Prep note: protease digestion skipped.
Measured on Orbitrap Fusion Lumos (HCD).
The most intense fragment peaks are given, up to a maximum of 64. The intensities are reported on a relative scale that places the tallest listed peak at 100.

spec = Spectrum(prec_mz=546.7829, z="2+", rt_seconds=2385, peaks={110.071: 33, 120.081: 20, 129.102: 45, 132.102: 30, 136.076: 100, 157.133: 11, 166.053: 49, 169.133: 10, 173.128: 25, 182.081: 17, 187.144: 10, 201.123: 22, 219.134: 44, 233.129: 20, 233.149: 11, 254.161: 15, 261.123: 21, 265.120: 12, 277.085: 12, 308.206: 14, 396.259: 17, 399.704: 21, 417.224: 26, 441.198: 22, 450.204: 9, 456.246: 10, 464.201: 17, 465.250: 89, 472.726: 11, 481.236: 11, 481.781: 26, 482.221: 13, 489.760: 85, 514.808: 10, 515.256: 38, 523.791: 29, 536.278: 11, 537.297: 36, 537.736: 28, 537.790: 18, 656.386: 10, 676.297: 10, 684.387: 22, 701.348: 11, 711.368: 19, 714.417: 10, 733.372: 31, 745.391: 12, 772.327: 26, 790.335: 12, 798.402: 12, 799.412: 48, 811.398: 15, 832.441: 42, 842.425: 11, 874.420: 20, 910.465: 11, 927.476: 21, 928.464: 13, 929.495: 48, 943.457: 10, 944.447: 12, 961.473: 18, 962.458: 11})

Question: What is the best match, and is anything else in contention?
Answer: YPVKEQESI
Match probability: 0.99

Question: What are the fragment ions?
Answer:
132.102,y1
136.076,immonium Y
201.123,y2-H2O
219.134,y2
233.129,a2
261.123,b2
456.246,y8-H2O++
465.250,y8++
472.726,b8-NH3++
481.236,b8++
711.368,int. PVKEQE
733.372,y6
745.391,b6
832.441,y7
929.495,y8
943.457,b8-H2O

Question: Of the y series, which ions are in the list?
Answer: y1, y2, y6, y7 and y8.

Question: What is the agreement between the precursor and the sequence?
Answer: From the calculated m/z, 546.7822, an error of +1.2 ppm follows.